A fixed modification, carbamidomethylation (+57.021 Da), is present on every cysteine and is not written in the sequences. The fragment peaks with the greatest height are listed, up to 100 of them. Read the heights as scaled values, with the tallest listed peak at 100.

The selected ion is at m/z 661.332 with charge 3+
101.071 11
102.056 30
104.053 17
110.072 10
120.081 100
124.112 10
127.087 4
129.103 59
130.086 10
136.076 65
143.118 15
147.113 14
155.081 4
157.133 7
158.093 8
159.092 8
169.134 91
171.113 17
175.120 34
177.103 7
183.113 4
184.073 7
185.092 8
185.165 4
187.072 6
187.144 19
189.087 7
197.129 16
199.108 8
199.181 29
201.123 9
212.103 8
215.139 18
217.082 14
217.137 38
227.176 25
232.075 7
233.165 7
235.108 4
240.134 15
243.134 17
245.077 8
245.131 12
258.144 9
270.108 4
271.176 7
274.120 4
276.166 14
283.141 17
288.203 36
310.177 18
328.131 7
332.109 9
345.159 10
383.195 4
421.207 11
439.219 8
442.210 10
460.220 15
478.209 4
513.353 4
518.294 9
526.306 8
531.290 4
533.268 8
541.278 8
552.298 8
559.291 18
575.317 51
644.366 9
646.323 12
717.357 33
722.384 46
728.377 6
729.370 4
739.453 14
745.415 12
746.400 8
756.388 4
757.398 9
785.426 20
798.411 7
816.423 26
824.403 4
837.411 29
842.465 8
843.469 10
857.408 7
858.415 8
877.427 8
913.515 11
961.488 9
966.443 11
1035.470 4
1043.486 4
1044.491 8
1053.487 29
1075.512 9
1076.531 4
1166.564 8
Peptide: KEPSFGAVLSEDFGTEIR (prob. 99%)
Formula: C88H136N22O30
Calculated mass: 1980.9793 Da
Explained intensity: 36%
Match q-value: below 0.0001
Order taken from the database: K1-E2, P3-G6, T15-E16
Fragment annotation:
102.056,imm E
120.081,imm F
158.093,y1-NH3
175.120,y1
240.134,b2-H2O
258.144,b2
271.176,y2-NH3
288.203,y2
332.109,SED internal
460.220,PSFGA internal
518.294,y4
559.291,PSFGAV internal
575.317,y5
646.323,b6
717.357,b7
722.384,y6
798.411,b8-H2O
816.423,b8
837.411,y7
966.443,y8
1035.470,y9-H2O
1053.487,y9
1166.564,y10

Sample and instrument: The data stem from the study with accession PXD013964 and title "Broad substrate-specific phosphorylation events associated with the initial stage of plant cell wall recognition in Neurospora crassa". The sample derives from Neurospora crassa. The sample: strain: FGSC 2489; genotype: wild type; medium: Vogel's salts, pre-grown on 2% sucrose; treatment: D-galacturonic acid + L-rhamnose; dose: 1 mM each; time: 2 minute. Proteolysis was carried out with trypsin. Acquisition instrument: Q Exactive.